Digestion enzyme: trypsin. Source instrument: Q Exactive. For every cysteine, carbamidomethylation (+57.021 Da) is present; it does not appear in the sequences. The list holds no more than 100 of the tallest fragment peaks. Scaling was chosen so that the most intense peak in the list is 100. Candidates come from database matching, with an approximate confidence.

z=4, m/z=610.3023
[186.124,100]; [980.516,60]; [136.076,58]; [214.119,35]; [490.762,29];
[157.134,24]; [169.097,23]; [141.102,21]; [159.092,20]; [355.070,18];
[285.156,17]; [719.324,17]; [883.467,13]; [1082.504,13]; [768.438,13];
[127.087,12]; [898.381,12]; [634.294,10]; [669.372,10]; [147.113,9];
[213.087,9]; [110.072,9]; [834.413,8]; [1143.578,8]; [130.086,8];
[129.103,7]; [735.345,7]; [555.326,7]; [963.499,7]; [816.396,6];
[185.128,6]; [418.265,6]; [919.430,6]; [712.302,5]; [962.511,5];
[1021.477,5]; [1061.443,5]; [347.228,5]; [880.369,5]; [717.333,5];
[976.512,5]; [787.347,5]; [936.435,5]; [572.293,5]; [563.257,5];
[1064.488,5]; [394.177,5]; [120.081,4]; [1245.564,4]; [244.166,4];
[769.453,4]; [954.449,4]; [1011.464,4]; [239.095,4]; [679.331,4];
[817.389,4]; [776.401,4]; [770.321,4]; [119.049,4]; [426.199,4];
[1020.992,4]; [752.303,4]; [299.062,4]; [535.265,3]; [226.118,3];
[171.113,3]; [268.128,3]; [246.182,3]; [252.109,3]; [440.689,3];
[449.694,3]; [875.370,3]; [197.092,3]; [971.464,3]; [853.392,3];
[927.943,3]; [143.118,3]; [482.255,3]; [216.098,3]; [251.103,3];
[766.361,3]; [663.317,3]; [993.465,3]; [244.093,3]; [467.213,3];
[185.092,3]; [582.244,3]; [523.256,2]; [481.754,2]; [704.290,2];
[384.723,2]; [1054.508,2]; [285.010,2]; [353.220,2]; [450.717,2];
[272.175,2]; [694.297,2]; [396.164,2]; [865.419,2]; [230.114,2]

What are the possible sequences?
NVAIWGNHSSTQYPDVNHATVK (confidence 99%)

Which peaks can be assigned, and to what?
{"186.124": "a2", "980.516": "y9", "136.076": "imm. Y", "214.119": "b2", "490.762": "y9(2+)", "157.134": "internal AI-28", "159.092": "imm. W", "285.156": "b3", "883.467": "y8", "768.438": "y7", "634.294": "internal PDVNHA", "669.372": "y6", "147.113": "y1", "213.087": "internal PD", "110.072": "imm. H", "1143.578": "y10", "130.086": "y1-17", "129.103": "y1-18", "555.326": "y5", "963.499": "y9-17", "185.128": "internal AI", "418.265": "y4", "919.430": "y17-17(2+)", "962.511": "y9-18", "347.228": "y3", "572.293": "y10(2+)", "563.257": "internal PDVNH", "426.199": "internal PDVN", "1020.992": "y18(2+)", "171.113": "internal VA", "268.128": "b3-17", "246.182": "y2", "252.109": "internal NH", "197.092": "b2-17", "927.943": "y17(2+)", "143.118": "internal VA-28", "482.255": "y9-17(2+)", "185.092": "internal PD-28", "481.754": "y9-18(2+)", "384.723": "y7(2+)", "396.164": "internal GNHS", "230.114": "internal TQ"}

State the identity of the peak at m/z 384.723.
m/z 384.723 is y7(2+): the last 7 residues (VNHATVK), charge 2+.

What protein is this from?
Malate dehydrogenase (cMDH, Q645N0), residues 183 to 204.